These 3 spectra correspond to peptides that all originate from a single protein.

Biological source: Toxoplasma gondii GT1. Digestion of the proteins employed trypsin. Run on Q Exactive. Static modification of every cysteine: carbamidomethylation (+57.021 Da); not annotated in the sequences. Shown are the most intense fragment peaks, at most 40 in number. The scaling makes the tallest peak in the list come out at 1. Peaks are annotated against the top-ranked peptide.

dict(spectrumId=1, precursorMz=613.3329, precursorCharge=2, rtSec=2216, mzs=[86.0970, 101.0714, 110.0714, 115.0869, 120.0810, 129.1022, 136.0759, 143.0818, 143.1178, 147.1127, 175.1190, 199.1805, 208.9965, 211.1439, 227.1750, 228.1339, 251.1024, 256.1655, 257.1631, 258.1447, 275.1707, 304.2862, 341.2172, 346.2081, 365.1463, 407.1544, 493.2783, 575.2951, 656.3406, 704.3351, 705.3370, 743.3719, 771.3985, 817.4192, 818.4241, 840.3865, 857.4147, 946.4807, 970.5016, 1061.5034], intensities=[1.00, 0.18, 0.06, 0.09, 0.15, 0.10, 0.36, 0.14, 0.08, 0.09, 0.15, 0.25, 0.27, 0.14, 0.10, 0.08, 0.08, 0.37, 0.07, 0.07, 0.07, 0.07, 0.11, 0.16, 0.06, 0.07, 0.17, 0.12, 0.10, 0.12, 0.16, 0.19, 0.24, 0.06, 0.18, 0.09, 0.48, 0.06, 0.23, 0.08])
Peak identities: imm(L/I) 86.0970 | imm(Q) 101.0714 | a2 115.0869 | imm(F) 120.0810 | y1-18 129.1022 | imm(Y) 136.0759 | b2 143.0818 | y1 147.1127 | internal-LL-28 199.1805 | internal-LL 227.1750 | internal-LN 228.1339 | internal-SY 251.1024 | b3 256.1655 | y2-18 257.1631 | y2-17 258.1447 | y2 275.1707 | internal-LLN 341.2172 | y3 346.2081 | internal-NSY 365.1463 | y4 493.2783 | y5 656.3406 | y6 743.3719 | y7-17 840.3865 | y7 857.4147 | y8 970.5016
Leading candidate: AALLNSYFAQK (prob. 0.99)
Likely also present: YDQLEWVDR (2+, m/z 612.29): y1 175.1190 | b3 407.1544 | y4 575.2951 | y5 704.3351 | y6 817.4192

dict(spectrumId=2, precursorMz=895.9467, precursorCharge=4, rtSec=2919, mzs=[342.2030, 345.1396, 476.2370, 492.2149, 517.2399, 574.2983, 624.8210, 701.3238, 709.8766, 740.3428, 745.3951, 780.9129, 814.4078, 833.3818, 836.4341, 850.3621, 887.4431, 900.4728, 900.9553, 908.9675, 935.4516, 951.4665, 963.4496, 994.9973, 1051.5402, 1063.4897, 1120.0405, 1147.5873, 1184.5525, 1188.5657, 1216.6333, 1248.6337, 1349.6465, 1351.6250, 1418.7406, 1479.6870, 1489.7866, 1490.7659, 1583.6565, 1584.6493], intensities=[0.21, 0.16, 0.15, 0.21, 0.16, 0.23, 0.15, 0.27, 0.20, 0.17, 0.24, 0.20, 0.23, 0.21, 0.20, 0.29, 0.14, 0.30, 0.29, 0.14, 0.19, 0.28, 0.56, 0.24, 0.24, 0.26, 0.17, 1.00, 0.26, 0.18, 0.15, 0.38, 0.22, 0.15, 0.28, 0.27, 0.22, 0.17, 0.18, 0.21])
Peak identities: b3 345.1396 | y7^2 476.2370 | internal-PQYQ 517.2399 | y9^2 574.2983 | y10^2 624.8210 | y5 701.3238 | y12^2 709.8766 | b12^2 740.3428 | y13^2 745.3951 | y14^2 780.9129 | y6 814.4078 | b13^2 833.3818 | y15-17^2 836.4341 | b7 850.3621 | y16^2 908.9675 | a8 935.4516 | y7 951.4665 | b8 963.4496 | y18^2 1051.5402 | y9 1147.5873 | b10 1188.5657 | y10 1248.6337 | b11 1351.6250 | y12 1418.7406 | b12 1479.6870 | y13 1489.7866
Leading candidate: TNEYADRIPQYQWVQQAAGLTPVHIYEFSR (prob. 0.99)

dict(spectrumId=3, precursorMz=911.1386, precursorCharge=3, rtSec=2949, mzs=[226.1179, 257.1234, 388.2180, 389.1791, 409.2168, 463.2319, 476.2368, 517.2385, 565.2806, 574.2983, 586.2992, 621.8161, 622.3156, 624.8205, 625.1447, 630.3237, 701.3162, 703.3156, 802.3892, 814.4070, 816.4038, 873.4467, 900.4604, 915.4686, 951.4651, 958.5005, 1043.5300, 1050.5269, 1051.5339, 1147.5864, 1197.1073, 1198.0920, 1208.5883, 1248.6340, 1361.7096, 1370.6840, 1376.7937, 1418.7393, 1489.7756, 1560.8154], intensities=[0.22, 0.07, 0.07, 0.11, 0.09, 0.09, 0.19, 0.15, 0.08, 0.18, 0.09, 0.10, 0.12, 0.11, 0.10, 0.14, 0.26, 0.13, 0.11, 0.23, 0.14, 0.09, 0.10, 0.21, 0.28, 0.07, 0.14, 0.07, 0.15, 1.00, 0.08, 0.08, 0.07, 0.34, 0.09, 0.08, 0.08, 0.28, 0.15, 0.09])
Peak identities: internal-PQ 226.1179 | internal-QQ 257.1234 | internal-PQY 389.1791 | y3 409.2168 | y7^2 476.2368 | internal-PQYQ 517.2385 | y9^2 574.2983 | y10^2 624.8205 | b5 630.3237 | y5 701.3162 | internal-PQYQW 703.3156 | internal-PQYQWV 802.3892 | y6 814.4070 | b6 816.4038 | y22^3 873.4467 | y16-17^2 900.4604 | b7 915.4686 | y7 951.4651 | y17^2 958.5005 | b8 1043.5300 | y8 1050.5269 | y18^2 1051.5339 | y9 1147.5864 | y20^2 1197.1073 | y10 1248.6340 | y11 1361.7096 | b12 1370.6840 | y12 1418.7393 | y13 1489.7756 | y14 1560.8154
Leading candidate: IPQYQWVQQAAGLTPVHIYEFSR (prob. 0.98)

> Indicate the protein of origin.
glutamate--tRNA ligase (TGGT1_263870, S7WDQ1).

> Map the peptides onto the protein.
AALLNSYFAQK (316-326), TNEYADRIPQYQWVQQAAGLTPVHIYEFSR (496-525), IPQYQWVQQAAGLTPVHIYEFSR (503-525).

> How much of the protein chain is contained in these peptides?
Coverage by residue: 41 of 828 (5%).